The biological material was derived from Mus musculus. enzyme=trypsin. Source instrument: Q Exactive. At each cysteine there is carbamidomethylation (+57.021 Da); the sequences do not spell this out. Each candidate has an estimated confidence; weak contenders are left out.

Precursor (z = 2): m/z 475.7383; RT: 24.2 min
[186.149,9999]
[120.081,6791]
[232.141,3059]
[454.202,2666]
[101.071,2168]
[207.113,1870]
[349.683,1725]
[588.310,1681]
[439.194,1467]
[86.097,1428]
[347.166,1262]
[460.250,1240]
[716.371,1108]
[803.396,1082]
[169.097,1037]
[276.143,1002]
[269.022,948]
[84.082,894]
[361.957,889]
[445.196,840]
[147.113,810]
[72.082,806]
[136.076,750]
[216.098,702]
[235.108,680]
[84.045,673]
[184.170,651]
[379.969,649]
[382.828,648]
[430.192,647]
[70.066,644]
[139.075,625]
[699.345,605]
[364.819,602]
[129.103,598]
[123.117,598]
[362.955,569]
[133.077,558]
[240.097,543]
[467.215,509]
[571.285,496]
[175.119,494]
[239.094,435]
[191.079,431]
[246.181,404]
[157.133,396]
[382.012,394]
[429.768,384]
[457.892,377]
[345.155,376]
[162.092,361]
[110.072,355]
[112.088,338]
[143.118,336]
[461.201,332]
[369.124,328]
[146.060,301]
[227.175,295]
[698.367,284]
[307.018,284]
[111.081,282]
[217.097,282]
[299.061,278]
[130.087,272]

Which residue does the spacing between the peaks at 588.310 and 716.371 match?
The difference is 128.061, which corresponds to glutamine (Q), residue mass 128.059.

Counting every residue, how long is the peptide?
Length: 8 residues.

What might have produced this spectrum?
FSQQLDGR (confidence 99%)

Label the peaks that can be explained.
mz,ion
120.08,imm F
232.14,y2+
101.07,imm Q
207.11,a2+
349.68,y6-H2O++
588.31,y5+
86.10,imm L/I
347.17,y3+
460.25,y4+
716.37,y6+
803.40,y7+
235.11,b2+
84.05,imm Q-NH3
699.35,y6-NH3+
571.29,y5-NH3+
175.12,y1+
345.16,b3-H2O+
112.09,imm R-NH3
698.37,y6-H2O+
217.10,b2-H2O+